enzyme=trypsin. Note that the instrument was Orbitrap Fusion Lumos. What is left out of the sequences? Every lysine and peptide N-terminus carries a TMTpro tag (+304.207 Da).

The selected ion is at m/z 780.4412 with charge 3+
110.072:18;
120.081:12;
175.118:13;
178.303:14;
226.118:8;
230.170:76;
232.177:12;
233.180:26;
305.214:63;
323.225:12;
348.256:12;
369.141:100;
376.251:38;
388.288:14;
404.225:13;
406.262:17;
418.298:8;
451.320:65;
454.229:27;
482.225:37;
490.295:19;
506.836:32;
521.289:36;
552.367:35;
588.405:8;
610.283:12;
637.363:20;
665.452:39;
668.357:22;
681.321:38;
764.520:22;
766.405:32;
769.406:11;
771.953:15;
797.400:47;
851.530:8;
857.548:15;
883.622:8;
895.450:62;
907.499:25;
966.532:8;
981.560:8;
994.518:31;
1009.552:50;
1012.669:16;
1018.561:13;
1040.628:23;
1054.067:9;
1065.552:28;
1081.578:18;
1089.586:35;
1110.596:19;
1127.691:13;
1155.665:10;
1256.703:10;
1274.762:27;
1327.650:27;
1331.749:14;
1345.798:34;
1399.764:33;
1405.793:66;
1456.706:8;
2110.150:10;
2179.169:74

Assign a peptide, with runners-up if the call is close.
{"ANFEEVAFDEKK": "99%"}

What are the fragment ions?
Imm-F at 120.081 | whole tag at 305.214 | a1 at 348.256 | b1 at 376.251 | y1 at 451.320 | b2 at 490.295 | y3++ at 506.836 | b3 at 637.363 | b4 at 766.405 | y2 at 883.622 | b5 at 895.450 | b6 at 994.518 | y3 at 1012.669 | b7 at 1065.552 | y4 at 1127.691 | y5 at 1274.762 | b9 at 1327.650 | y6 at 1345.798

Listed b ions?
b1, b2, b3, b4, b5, b6, b7 and b9.

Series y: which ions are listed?
y1, y2, y3, y4, y5 and y6.

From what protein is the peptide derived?
Protein disulfide-isomerase (P4hb, P09103), residues 377 to 388.